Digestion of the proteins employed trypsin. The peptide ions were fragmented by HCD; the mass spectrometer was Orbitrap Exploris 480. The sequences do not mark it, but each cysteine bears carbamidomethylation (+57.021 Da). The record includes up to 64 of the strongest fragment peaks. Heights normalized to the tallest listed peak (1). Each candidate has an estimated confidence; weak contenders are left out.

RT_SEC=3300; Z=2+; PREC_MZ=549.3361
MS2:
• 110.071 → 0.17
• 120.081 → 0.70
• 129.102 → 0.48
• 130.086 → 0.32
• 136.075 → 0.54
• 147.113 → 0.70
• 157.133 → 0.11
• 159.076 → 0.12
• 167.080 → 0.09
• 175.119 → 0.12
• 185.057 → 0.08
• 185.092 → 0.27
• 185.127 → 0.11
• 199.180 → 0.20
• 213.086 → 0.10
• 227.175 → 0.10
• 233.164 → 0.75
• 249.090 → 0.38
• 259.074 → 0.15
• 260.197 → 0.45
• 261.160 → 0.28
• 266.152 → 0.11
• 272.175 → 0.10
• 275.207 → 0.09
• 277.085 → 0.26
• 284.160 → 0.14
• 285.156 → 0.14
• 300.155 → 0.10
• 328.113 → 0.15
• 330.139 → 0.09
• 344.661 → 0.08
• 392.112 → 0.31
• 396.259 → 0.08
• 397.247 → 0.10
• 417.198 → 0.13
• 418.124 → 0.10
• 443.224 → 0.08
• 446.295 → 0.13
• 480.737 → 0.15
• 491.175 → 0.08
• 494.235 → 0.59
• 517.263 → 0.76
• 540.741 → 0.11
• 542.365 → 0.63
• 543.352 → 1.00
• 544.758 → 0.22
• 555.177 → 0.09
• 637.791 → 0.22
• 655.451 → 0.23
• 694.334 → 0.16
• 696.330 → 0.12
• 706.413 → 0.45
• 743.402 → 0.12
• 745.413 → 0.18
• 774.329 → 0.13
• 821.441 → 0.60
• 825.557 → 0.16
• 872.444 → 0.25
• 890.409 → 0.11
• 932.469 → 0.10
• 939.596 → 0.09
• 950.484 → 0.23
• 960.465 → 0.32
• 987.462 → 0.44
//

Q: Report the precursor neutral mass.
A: It is 1096.658 Da, since (m/z − 1.00728) × 2 gives that value.

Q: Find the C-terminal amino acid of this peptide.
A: The residue is lysine (K).

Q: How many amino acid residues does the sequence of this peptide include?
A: It contains 11 residues.

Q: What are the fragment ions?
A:
y(1) +K: 147.113
y(2) +K: 275.207
y(5) +PGI: 542.365
y(6) +I: 655.451
y(8) +GL: 825.557
y(9) +N: 939.596
b(2) +AS: 159.076
b(4) +NG: 330.139
b(5) +L: 443.224
y(1)-H2O: 129.102
y(1)-NH3: 130.086

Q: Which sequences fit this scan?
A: ASNGLIPGIKK
Reliability: firm, 99%